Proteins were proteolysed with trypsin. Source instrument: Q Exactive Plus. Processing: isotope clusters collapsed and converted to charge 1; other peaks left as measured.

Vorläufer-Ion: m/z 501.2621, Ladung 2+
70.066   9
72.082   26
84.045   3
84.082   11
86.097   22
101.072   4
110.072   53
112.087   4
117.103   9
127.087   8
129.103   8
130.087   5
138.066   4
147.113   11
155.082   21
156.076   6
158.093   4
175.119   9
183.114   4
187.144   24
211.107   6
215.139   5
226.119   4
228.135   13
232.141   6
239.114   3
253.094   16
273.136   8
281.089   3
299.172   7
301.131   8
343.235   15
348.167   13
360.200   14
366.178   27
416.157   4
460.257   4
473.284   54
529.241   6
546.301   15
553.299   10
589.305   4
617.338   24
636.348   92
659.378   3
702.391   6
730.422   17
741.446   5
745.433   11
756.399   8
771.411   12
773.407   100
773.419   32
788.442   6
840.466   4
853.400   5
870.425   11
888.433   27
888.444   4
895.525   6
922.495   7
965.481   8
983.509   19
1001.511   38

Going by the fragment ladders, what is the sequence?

A precursor at m/z 501.2621 with charge 2+ means a neutral mass of 1000.510 Da.

y series read C-terminus first; origin at water plus a proton (19.018):
y1 175.119: +156.101 = R
y2 232.141: +57.022 = G
y3 360.200: +128.059 = Q
y4 473.284: +113.084 = L/I
y5 636.348: +163.064 = Y
y6 773.407: +137.059 = H
y7 888.433: +115.026 = D
Going from the last y ion to the whole peptide (MH+): 113.08 = L/I

The b series is read from the N-terminus and starts from a proton (1.007):
b ion 366.178: +365.171 = a stretch of undetermined residues
b ion 529.241: +163.063 = Y

The sequence assigned to this spectrum is LDHYIQGR, and its computed mass is 1000.509 Da. Telling L from I takes more than these masses.

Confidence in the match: 99%
Peaks accounted for: 175.12 y1 | 232.14 y2 | 360.20 y3 | 473.28 y4 | 636.35 y5 | 773.41 y6 | 888.43 y7 | 366.18 b3 | 529.24 b4 | 158.09 y1-NH3 | 870.43 y7-H2O | 211.11 b2-H2O | 348.17 b3-H2O | 253.09 internal DH | 273.14 internal HY-CO | 299.17 internal IQG | 301.13 internal HY | 416.16 internal DHY | 84.05 immonium Q-NH3 | 86.10 immonium L/I | 101.07 immonium Q | 110.07 immonium H | 112.09 immonium R-NH3